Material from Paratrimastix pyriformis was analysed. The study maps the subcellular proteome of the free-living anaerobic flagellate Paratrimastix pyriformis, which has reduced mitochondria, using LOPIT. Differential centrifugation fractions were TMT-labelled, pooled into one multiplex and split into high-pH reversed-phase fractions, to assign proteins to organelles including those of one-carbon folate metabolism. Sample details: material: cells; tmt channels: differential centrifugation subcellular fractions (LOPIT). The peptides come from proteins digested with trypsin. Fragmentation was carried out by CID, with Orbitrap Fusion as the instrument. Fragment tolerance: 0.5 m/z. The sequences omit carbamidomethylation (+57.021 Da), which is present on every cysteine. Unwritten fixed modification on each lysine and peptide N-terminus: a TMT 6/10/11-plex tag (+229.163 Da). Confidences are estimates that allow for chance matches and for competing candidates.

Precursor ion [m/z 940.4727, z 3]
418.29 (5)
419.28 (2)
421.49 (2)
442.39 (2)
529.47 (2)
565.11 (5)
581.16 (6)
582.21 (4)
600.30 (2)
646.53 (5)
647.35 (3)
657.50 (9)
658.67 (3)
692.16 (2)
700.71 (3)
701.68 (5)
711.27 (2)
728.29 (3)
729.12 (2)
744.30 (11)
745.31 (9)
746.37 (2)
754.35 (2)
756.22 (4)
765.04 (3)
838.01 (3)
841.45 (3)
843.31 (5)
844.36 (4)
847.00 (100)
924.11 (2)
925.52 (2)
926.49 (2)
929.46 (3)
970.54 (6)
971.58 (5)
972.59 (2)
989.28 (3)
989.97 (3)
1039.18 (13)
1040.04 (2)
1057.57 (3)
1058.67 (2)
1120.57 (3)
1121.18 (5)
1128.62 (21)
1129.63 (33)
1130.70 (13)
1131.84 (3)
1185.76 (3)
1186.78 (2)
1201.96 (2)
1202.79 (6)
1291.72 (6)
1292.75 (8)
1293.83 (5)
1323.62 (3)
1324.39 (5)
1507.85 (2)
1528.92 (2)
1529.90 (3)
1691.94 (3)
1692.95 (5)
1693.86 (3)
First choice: IVSAQLESQQSQYPGMVYYGWR (0.99)
Mods: only the fixed ones | Precursor error: +0.4 ppm | Share of listed intensity explained: 25% | Bond coverage: 15 of 21 | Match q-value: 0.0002 | Taxon: Paratrimastix pyriformis | Neutral mass: 2818.396 Da | Order not fixed by the main ion series: I1-V2, S11-Q12, P14-M16, G20-R22
Explained peaks:
418.29  y3
581.16  y4
744.30  y5
843.31  y6
1128.62  y9
1291.72  y10
989.97  y16++
442.39  b2
529.47  b3
600.30  b4
728.29  b5
841.45  b6
970.54  b7
1057.57  b8
1185.76  b9
657.50  b10++
1528.92  b12
765.04  b12++
1691.94  b13
1058.67  b8 13C
1186.78  b9 13C